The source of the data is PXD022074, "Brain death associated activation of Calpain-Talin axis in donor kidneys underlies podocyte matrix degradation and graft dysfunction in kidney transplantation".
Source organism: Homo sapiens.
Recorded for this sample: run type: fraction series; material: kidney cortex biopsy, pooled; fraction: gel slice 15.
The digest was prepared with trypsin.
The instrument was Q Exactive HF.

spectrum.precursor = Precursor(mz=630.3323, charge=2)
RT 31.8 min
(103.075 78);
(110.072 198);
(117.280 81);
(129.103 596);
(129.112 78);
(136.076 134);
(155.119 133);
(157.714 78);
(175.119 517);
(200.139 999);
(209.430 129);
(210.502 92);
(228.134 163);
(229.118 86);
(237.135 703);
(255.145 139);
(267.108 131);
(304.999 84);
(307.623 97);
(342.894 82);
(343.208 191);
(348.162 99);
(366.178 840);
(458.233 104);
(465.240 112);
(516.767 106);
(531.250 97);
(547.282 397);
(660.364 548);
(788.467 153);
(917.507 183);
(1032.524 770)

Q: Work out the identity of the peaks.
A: 175.12 y1 | 547.28 y5 | 660.36 y6 | 788.47 y7 | 917.51 y8 | 1032.52 y9 | 516.77 y9++ | 228.13 b2 | 200.14 a2 | 229.12 ID internal | 129.11 R immonium

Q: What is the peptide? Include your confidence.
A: NIDEKLTEAAR
Estimated probability: 0.99

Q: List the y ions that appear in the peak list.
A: y1, y5, y6, y7, y8 and y9.